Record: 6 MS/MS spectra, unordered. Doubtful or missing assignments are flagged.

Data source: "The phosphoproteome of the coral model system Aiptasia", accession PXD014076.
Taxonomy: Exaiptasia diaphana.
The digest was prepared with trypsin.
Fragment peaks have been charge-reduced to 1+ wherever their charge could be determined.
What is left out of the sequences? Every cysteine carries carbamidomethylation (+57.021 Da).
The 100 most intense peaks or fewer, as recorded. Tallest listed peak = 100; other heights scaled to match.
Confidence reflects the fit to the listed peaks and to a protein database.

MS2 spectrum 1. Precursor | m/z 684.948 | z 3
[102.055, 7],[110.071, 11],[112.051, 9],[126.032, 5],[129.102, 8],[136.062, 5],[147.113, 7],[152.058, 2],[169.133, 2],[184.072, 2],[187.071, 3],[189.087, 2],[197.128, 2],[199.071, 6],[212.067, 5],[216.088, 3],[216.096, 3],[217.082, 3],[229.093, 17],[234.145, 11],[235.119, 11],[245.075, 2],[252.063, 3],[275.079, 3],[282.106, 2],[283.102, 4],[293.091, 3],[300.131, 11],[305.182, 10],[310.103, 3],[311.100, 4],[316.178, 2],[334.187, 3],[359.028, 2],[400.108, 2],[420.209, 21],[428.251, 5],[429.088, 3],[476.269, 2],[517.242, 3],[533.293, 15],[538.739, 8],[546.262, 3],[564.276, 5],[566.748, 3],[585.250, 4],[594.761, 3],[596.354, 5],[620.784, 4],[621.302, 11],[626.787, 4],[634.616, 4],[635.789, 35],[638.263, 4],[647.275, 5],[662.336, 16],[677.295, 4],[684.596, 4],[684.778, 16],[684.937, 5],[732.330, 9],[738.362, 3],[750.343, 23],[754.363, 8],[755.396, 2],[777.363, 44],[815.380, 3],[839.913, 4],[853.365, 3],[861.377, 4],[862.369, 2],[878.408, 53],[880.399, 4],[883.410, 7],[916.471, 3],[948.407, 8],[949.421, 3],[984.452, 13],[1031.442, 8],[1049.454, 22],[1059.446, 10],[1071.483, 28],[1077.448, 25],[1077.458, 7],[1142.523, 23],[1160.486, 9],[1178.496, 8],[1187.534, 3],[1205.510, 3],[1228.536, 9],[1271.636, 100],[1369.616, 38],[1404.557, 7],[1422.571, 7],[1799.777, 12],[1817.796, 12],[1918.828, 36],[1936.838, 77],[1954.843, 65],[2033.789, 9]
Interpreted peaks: 147.113: y1, 234.145: y2, 305.182: y3, 420.209: y4, 533.293: y5, 662.336: y6, 777.363: y7, 878.408: y8, 235.119: b2, 334.187: b3, 564.276: b5, 621.302: b6, 750.343: b7, 129.102: y1-H2O, 538.739: y10-H3PO4²⁺, 1205.510: y11-H3PO4, 1817.796: y17-H3PO4, 316.178: b3-H2O, 546.262: b5-H2O, 732.330: b7-H2O, 861.377: b8-H2O, 948.407: b9-H3PO4, 1077.448: b10-H3PO4, 1178.496: b11-H3PO4, 1422.571: b13-H3PO4, 102.055: imm. E, 110.071: imm. H
What it could be:
* HPVTEGEES[Phospho]ETDEIDASK 0.99
Calculated mass: 2051.8209 Da
Source protein: non-specific serine/threonine protein kinase (A0A913YCT5)

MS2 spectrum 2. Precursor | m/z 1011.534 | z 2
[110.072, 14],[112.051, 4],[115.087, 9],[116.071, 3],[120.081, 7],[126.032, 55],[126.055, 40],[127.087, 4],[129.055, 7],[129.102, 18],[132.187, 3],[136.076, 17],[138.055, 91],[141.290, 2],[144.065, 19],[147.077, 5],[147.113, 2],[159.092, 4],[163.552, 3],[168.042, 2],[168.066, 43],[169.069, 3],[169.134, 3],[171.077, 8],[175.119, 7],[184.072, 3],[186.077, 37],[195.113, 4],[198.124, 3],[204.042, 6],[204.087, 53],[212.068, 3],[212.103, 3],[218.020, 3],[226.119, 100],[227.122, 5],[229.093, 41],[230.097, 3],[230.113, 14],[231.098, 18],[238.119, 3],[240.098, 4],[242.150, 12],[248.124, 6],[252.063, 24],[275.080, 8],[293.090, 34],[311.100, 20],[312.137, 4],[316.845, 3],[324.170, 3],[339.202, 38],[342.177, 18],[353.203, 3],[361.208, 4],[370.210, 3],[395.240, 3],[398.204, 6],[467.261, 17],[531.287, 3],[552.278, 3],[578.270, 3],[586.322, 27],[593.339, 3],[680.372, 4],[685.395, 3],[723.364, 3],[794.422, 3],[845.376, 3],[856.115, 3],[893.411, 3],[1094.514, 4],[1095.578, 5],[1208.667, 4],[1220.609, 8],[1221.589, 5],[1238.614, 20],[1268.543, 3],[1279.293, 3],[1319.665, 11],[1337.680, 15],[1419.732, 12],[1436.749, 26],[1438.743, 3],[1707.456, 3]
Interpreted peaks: 248.124: y2, 361.208: y3, 586.322: y5, 685.395: y6, 229.093: b2, 342.177: b3, 1238.614: b12, 1337.680: b13, 1436.749: b14, 230.113: y2-H2O, 231.098: y2-NH3, 212.068: b2-NH3, 324.170: b3-H2O, 1220.609: b12-H2O, 1221.589: b12-NH3, 1319.665: b13-H2O, 1419.732: b14-NH3, 339.202: int PQI, 370.210: int QIQ, 467.261: int PQIQ, 110.072: imm. H, 230.097: b2 isotope
What it could be:
* NNLTSINSGLHSVVPQIQT 0.90
Calculated mass: 2021.0542 Da
Source protein: Eukaryotic translation initiation factor 3 subunit M (A0A913X680)

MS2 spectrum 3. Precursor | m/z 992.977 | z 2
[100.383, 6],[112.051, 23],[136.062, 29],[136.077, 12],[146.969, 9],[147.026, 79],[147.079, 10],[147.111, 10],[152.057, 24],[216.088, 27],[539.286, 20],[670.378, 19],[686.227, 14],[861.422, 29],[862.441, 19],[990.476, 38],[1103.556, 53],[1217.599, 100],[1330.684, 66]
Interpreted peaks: 147.111: y1, 861.422: y8, 990.476: y9, 1103.556: y10, 1217.599: y11, 1330.684: y12, 670.378: b7-H3PO4
What it could be:
* S[Phospho]LSSSLLNLEASNAELEK 0.35
* SLSS[Phospho]SLLNLEASNAELEK 0.25
* SLS[Phospho]SSLLNLEASNAELEK 0.20
* SLSSS[Phospho]LLNLEASNAELEK 0.10
These differ only in where the modification sits.

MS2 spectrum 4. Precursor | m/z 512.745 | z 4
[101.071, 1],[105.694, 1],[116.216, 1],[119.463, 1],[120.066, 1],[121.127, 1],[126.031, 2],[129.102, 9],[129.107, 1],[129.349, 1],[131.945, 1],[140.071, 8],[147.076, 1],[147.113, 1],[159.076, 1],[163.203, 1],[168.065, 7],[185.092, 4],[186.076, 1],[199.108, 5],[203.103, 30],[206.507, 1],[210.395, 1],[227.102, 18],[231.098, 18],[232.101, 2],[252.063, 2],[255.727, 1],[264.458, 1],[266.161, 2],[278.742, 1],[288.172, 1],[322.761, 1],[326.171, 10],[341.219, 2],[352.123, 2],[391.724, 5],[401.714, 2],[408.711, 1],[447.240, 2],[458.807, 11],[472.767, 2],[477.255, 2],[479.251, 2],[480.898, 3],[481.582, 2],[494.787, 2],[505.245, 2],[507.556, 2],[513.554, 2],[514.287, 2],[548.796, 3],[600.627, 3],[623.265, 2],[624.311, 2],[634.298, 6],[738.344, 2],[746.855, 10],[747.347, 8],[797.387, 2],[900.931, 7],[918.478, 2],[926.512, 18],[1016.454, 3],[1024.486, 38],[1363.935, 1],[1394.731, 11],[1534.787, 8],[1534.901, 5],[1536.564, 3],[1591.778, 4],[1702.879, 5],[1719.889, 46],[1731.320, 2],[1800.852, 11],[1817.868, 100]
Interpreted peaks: 147.113: y1, 624.311: y5, 1016.454: y8, 746.855: y12²⁺, 1591.778: y13, 1817.868: y15, 231.098: b2, 129.102: y1-H2O, 266.161: y2-H2O, 918.478: y8-H3PO4, 1394.731: y12-H3PO4, 738.344: y12-NH3²⁺, 1719.889: y15-H3PO4, 1800.852: y15-NH3, 900.931: y15-NH3²⁺, 203.103: a2, 1024.486: parent²⁺, 199.108: int EP-CO, 227.102: int EP, 326.171: int PEV, 477.255: int PNHK, 232.101: b2 isotope
What it could be:
* TEPEVPNHKPKS[Phospho]PENHK 0.90
Calculated mass: 2046.9524 Da
Source protein: Msx2-interacting protein (A0A913YPX2)

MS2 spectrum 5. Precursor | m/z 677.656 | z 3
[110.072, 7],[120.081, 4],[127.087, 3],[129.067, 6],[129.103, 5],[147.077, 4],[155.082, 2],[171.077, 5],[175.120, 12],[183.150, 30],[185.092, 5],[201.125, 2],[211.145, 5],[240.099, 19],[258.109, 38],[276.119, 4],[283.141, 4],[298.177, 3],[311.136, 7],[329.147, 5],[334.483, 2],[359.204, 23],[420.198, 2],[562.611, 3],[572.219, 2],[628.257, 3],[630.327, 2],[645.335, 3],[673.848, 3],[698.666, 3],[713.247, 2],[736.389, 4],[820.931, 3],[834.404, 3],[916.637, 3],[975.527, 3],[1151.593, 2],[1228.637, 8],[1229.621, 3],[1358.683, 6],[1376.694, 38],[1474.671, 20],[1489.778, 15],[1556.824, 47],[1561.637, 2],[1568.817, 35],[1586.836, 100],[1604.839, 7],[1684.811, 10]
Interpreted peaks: 175.120: y1, 359.204: y3, 630.327: y6, 1474.671: y13, 1684.811: y15, 276.119: b3, 645.335: y12-H3PO4²⁺, 1376.694: y13-H3PO4, 1489.778: y14-H3PO4, 1586.836: y15-H3PO4, 258.109: b3-H2O, 329.147: b4-H2O, 147.077: a2, 183.150: int PL-CO, 185.092: int PS, 201.125: int LS, 211.145: int PL, 298.177: int PLS
What it could be:
* SSTAPLSLS[Phospho]YSARPSSPSR 0.35
* SSTAPLSLSYS[Phospho]ARPSSPSR 0.25
* SSTAPLSLSYSARPSS[Phospho]PSR 0.20
These differ only in where the modification sits.

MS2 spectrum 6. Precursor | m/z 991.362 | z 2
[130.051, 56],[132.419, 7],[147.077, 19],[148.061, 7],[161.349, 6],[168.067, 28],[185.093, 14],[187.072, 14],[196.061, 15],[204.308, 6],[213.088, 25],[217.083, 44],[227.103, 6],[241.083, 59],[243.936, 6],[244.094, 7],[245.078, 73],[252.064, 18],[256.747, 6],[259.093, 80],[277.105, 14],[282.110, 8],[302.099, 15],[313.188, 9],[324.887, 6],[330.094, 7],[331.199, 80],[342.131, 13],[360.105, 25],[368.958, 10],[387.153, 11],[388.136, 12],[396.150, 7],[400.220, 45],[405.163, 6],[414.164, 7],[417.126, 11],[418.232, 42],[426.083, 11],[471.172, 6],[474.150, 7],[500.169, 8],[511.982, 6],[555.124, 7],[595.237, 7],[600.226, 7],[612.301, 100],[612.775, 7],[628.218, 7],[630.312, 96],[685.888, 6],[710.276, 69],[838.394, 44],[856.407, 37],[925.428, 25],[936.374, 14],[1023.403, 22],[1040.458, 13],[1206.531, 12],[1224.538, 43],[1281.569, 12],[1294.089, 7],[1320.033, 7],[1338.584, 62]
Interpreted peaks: 331.199: y3, 710.276: y6, 936.374: y8, 1023.403: y9, 245.078: b2, 360.105: b3, 417.126: b4, 313.188: y3-H2O, 400.220: y4-H3PO4, 612.301: y6-H3PO4, 838.394: y8-H3PO4, 925.428: y9-H3PO4, 1040.458: y10-H3PO4, 1224.538: y12-H3PO4, 612.775: y12-H3PO4²⁺, 1281.569: y13-H3PO4, 1338.584: y14-H3PO4, 217.083: a2, 185.093: int PS, 187.072: int GE, 213.088: int PD, 227.103: int PE, 244.094: int GEG, 302.099: int EDG, 342.131: int EPD, 387.153: int PSDS
What it could be:
* DEDGEGGPSDSPEPDS[Phospho]PSK 0.90
* DEDGEGGPSDS[Phospho]PEPDSPSK 0.05
These differ only in where the modification sits.
Calculated mass: 1980.7110 Da
Source protein: Class II aldolase/adducin N-terminal domain-containing protein (A0A913WXE9)